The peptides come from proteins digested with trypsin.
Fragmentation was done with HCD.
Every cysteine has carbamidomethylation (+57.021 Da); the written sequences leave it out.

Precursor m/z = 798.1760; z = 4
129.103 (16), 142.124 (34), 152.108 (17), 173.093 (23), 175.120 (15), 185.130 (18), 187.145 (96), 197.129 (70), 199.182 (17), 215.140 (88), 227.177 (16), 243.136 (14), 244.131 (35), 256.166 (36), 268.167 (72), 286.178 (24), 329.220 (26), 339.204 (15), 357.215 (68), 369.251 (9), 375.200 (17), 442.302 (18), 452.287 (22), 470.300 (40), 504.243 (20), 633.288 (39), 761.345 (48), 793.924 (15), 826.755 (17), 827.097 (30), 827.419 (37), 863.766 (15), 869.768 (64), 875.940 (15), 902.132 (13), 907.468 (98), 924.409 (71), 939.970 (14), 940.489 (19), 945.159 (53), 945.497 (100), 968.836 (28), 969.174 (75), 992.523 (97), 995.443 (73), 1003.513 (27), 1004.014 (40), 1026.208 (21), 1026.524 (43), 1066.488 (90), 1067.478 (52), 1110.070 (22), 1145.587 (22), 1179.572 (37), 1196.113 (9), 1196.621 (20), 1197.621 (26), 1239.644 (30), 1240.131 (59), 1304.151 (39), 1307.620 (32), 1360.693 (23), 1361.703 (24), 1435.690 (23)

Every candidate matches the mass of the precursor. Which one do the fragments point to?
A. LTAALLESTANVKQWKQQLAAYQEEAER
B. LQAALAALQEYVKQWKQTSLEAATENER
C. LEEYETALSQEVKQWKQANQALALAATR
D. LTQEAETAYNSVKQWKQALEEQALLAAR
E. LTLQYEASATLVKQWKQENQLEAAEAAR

A, sequence LTAALLESTANVKQWKQQLAAYQEEAER.

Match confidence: confident, 99%
Annotated peaks: 173.09 internal TA, 175.12 y1, 185.13 internal AL, 187.15 a2, 197.13 b2-H2O, 199.18 internal LL-CO, 215.14 b2, 227.18 internal LL, 243.14 internal LE, 244.13 internal TAA, 256.17 internal AAL, 268.17 b3-H2O, 286.18 b3, 329.22 a4, 339.20 b4-H2O, 357.22 b4, 369.25 internal AALL, 375.20 y3, 442.30 a5, 452.29 b5-H2O, 470.30 b5, 504.24 y4, 633.29 y5, 761.35 y6, 793.92 p-NH3⁴⁺, 826.76 y21³⁺, 827.10 y21³⁺ M+1, 869.77 y22³⁺, 907.47 y23³⁺, 924.41 y7, 945.16 y24³⁺, 945.50 y24³⁺ M+1, 968.84 y25³⁺, 969.17 y25³⁺ M+1, 992.52 y26³⁺, 995.44 y8, 1003.51 y16²⁺, 1004.01 y16²⁺ M+1, 1026.21 y27³⁺, 1066.49 y9, 1110.07 y18²⁺, 1145.59 y19²⁺, 1179.57 y10, 1196.11 y20²⁺, 1196.62 y20²⁺ M+1, 1304.15 y22²⁺, 1307.62 y11, 1360.69 y23²⁺, 1435.69 y12